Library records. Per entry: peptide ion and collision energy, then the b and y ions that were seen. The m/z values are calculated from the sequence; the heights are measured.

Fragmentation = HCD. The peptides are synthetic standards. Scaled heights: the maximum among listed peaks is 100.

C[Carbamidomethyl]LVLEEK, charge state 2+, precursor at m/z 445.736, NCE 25
147.113 [6] y1,
274.122 [36] b2,
276.155 [18] y2,
309.179 [2] y5++,
373.190 [17] b3,
405.198 [10] y3,
486.274 [3] b4,
518.282 [41] y4,
615.317 [2] b5,
617.350 [100] y5,
730.435 [13] y6

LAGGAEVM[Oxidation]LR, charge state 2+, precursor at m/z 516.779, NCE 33
175.119 [12] y1,
185.128 [36] b2,
242.150 [7] b3,
288.203 [6] y2,
299.171 [3] b4,
367.697 [3] y6++,
435.238 [11] y3,
460.237 [2] y9++,
534.307 [24] y4,
663.349 [31] y5,
734.387 [11] y6,
791.408 [15] y7,
848.429 [100] y8,
919.467 [40] y9

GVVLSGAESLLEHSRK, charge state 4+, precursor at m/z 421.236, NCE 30
147.113 [12] y1,
157.097 [27] b2,
256.166 [16] b3,
264.156 [8] y4++,
303.214 [2] y2,
328.677 [5] y5++,
390.246 [13] y3,
441.761 [15] y7++,
485.277 [61] y8++,
513.303 [6] b6,
527.305 [29] y4,
549.799 [44] y9++,
585.317 [11] y10++,
613.828 [27] y11++,
656.347 [41] y5,
657.344 [100] y12++,
713.886 [14] y13++,
769.432 [37] y6,
882.516 [7] y7,
969.548 [14] y8

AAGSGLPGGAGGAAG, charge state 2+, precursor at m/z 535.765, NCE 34
143.081 [24] b2,
147.076 [66] y2,
200.103 [9] b3,
218.114 [4] y3,
275.135 [2] y4,
287.135 [4] b4,
332.156 [3] y5,
344.156 [14] b5,
403.194 [2] y6,
457.241 [23] b6,
460.215 [3] y7,
517.237 [5] y8,
554.293 [2] b7,
611.315 [2] b8,
614.289 [100] y9,
668.336 [8] b9,
739.373 [5] b10,
796.395 [2] b11,
853.416 [35] b12,
924.453 [16] b13

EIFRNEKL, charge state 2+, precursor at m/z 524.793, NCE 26
132.102 [5] y1,
243.134 [1] b2,
260.197 [21] y2,
330.677 [1] b5++,
389.239 [3] y3,
395.198 [2] b6++,
459.246 [8] b7++,
503.282 [2] y4,
546.303 [21] b4,
660.346 [34] b5,
789.389 [100] b6,
917.484 [8] b7

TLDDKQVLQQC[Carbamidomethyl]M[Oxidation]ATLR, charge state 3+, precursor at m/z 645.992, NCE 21
175.119 [5] y1,
215.139 [30] b2,
288.203 [3] y2,
330.166 [4] b3,
384.181 [6] y6++,
389.251 [4] y3,
400.711 [2] b7++,
445.193 [2] b4,
448.210 [10] y7++,
457.253 [6] b8++,
460.288 [5] y4,
512.239 [15] y8++,
521.282 [14] b9++,
568.781 [15] y9++,
573.288 [2] b5,
585.312 [9] b10++,
607.323 [9] y5,
618.315 [3] y10++,
665.327 [3] b11++,
682.345 [2] y11++,
701.346 [4] b6,
746.392 [3] y12++,
767.354 [19] y6,
774.363 [2] b13++,
800.415 [21] b7,
803.906 [7] y13++,
824.887 [2] b14++,
861.419 [100] y14++,
881.429 [1] b15++,
895.412 [21] y7,
913.499 [12] b8,
917.961 [2] y15++,
1023.471 [9] y8,
1041.557 [6] b9,
1136.555 [2] y9,
1169.616 [1] b10

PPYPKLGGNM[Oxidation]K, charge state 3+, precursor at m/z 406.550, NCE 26
147.113 [8] y1,
195.113 [4] b2,
292.166 [8] b5++,
294.148 [3] y2,
318.163 [16] y6++,
348.708 [22] b6++,
358.176 [25] b3,
382.210 [7] y7++,
408.191 [3] y3,
430.737 [83] y8++,
455.229 [28] b4,
462.751 [3] b9++,
465.213 [11] y4,
512.268 [33] y9++,
522.234 [100] y5,
560.795 [96] y10++,
583.324 [58] b5,
635.318 [37] y6,
763.413 [3] y7,
860.466 [88] y8,
1023.529 [3] y9

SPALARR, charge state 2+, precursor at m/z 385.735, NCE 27
175.119 [92] y1,
185.092 [25] b2,
256.129 [38] b3,
342.219 [100] y6++,
402.257 [12] y3,
515.341 [42] y4,
586.378 [17] y5,
596.352 [33] b6

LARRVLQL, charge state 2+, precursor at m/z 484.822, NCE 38
132.102 [5] y1,
185.128 [2] b2,
249.169 [6] b4++,
260.160 [3] y2,
298.703 [2] b5++,
355.245 [7] b6++,
419.275 [4] b7++,
428.280 [100] y7++,
628.414 [2] y5,
709.483 [2] b6

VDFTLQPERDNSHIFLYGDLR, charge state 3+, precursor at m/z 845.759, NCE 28
175.119 [5] y1,
215.103 [8] b2,
288.203 [100] y2,
362.171 [7] b3,
460.251 [5] y4,
463.219 [9] b4,
567.309 [5] y9++,
576.303 [5] b5,
610.825 [2] y10++,
623.315 [14] y5,
667.846 [3] y11++,
701.833 [2] b12++,
704.361 [5] b6,
725.360 [3] y12++,
736.399 [14] y6,
770.363 [35] b13++,
803.410 [4] y13++,
826.905 [19] b14++,
883.467 [49] y7,
900.439 [15] b15++,
916.458 [53] y15++,
956.981 [8] b16++,
980.487 [19] y16++,
996.551 [17] y8,
1037.029 [14] y17++,
1038.513 [3] b17++,
1087.553 [11] y18++,
1124.537 [20] b19++,
1133.610 [2] y9,
1161.087 [6] y19++,
1201.585 [3] b10,
1218.601 [6] y20++,
1315.628 [2] b11,
1402.660 [7] b12,
1539.719 [2] b13